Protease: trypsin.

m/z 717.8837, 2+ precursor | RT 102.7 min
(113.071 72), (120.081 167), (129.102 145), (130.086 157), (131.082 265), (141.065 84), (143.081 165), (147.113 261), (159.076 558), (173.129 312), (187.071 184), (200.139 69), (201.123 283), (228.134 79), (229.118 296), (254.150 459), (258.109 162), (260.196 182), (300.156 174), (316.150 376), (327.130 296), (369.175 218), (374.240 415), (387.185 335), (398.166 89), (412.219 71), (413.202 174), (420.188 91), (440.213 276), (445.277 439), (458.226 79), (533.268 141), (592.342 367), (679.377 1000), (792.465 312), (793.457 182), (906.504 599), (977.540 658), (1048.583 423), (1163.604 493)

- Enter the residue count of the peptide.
  Peptide length = 14 residues.

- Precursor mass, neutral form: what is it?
  1433.753 Da, found by subtracting 1.00728 from the m/z and multiplying the difference by 2.

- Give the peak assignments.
  y1 +K 147.113, y2 +I 260.196, y3 +N 374.240, y4 +A 445.277, y5 +F 592.342, y6 +S 679.377, y7 +L 792.465, y8 +N 906.504, y9 +A 977.540, y10 +A 1048.583, y11 +D 1163.604, b2 +AS 159.076, b4 +LD 387.185, b5 +A 458.226, y1-H2O 129.102, y1-NH3 130.086, b2-H2O 141.065, b3-H2O 254.150, b4-H2O 369.175, b5-H2O 440.213, a2 131.082, internal AA 143.081, internal SL-CO 173.129, internal DA 187.071, internal NL-CO 200.139, internal SL 201.123, internal NL 228.134, internal LD 229.118, internal DAA 258.109, internal LDA 300.156, internal SLD 316.150, internal SFAN 420.188, immonium F 120.081

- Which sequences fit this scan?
  - ASLDAANLSFANIK - confident, 99%

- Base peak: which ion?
  The ion y6 accounts for m/z 679.377: the last 6 residues (SFANIK), charge 1+.

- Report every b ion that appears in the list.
  b2, b4 and b5.